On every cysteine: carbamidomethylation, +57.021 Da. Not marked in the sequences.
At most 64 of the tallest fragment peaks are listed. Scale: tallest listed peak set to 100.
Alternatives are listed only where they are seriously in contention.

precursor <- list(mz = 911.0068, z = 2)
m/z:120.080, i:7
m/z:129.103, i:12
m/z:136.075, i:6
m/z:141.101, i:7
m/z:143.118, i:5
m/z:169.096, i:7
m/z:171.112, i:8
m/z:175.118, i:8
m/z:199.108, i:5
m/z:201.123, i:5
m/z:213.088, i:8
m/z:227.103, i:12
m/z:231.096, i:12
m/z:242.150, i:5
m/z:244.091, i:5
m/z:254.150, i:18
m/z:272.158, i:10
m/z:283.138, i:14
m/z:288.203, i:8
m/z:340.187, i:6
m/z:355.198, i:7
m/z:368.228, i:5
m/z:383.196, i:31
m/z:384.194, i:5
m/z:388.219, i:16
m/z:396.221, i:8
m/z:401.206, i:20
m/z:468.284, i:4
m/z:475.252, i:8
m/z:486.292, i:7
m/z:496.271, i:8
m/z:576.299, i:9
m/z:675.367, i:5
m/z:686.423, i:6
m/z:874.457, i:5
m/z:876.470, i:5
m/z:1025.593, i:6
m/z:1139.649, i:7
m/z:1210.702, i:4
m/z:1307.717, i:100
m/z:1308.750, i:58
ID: GLTEIPANLPEGIVEIR (firm)
Modified residues: none | Theoretical neutral mass: 1820.0044 Da | Precursor mass error: -2.9 ppm | Intensity explained: 65% | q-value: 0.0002 | Protein: Slit homolog 3 protein (Slit3, O88280) | Protein positions: 297-313 | Protein's organism: Rattus norvegicus | Neutral mass: 1819.999 Da | Order not fixed by the main ion series: G1-L2, L9-E11, G12-E15
Peak assignments:
ion	m/z
internal PA-CO	141.10
a2	143.12
internal PA	169.10
b2	171.11
y1	175.12
internal PE-CO	199.11
internal TE-H2O	213.09
internal PE	227.10
internal TE	231.10
b3-H2O	254.15
b3	272.16
internal PAN	283.14
y2	288.20
internal EIP	340.19
b4-H2O	383.20
internal IPAN	396.22
b4	401.21
b5-H2O	496.27
y6	686.42
y9	1025.59
y10	1139.65
y11	1210.70
y12	1307.72

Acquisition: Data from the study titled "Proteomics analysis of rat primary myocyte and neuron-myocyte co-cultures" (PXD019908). Organism(s): Rattus norvegicus. Protein digestion was performed with trypsin. Mass spectrometer: Q Exactive.